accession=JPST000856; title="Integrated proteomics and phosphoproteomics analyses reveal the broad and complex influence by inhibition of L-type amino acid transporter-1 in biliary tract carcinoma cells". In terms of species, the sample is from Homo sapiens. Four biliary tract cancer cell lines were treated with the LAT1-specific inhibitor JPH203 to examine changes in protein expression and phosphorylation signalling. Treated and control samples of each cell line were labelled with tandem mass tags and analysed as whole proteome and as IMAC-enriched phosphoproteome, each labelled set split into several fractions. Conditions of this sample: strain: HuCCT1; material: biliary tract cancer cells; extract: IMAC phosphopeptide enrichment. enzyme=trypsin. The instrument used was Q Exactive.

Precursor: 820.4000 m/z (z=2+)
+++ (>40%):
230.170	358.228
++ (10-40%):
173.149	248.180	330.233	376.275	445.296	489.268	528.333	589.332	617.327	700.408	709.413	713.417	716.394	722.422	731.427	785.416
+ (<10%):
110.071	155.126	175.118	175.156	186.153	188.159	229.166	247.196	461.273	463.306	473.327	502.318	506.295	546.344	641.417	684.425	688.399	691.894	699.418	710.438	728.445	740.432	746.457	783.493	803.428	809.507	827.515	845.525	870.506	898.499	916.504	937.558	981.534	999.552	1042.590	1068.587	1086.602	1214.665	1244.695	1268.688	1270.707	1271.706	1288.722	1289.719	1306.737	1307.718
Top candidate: (tmt)-QMQVS(ph)LTS(ph)K(tmt) [60%] or (tmt)-QMQVSLT(ph)S(ph)K(tmt) [25%] or (tmt)-QMQVS(ph)LT(ph)SK(tmt) [15%]
Neutral mass: 1638.785 Da
What each peak is (top candidate): 230.170 is whole tag, 330.233 is a1, 358.228 is b1, 376.275 is y1, 445.296 is y2-H3PO4, 461.273 is a2, 489.268 is b2, 546.344 is y3-H3PO4, 589.332 is a3, 617.327 is b3, 688.399 is a4, 716.394 is b4, 785.416 is b5-H3PO4, 898.499 is b6-H3PO4, 999.552 is b7-H3PO4